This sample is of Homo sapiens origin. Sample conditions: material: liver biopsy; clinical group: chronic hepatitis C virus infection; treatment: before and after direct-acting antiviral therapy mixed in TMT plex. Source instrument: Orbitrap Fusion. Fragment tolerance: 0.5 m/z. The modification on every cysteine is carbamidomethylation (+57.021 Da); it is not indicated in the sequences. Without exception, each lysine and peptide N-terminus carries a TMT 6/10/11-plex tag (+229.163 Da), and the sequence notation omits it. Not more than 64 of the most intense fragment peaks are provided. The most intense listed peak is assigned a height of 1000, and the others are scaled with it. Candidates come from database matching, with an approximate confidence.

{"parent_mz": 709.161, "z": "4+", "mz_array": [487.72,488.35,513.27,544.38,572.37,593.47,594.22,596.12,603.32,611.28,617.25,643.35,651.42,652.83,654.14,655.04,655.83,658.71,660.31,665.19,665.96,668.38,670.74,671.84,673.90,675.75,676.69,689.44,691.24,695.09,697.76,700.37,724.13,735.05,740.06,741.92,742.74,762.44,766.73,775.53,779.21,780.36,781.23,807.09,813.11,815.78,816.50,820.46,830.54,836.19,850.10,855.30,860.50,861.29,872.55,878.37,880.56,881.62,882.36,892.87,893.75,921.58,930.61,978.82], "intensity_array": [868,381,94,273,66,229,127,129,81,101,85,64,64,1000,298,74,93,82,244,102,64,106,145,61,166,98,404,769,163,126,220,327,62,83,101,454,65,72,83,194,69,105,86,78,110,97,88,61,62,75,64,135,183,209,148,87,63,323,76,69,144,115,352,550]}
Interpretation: SLT(+79.97)PAVPVESKPDKPSGK
Confidence: low
Runners-up: S(+79.97)LTPAVPVESKPDKPSGK [very low]
Positional isomers that this scan does not fully resolve.
Protein's organism: Homo sapiens
Ion assignments for the leading candidate:
513.27,b3-H3PO4
611.28,b3
617.25,y4
652.83,y12^3
741.92,y15^3
775.53,b11-H3PO4^2
779.21,b5
860.50,b6-H2O
878.37,b6
880.56,y10^2
881.62,b13-H3PO4^2
978.82,y12^2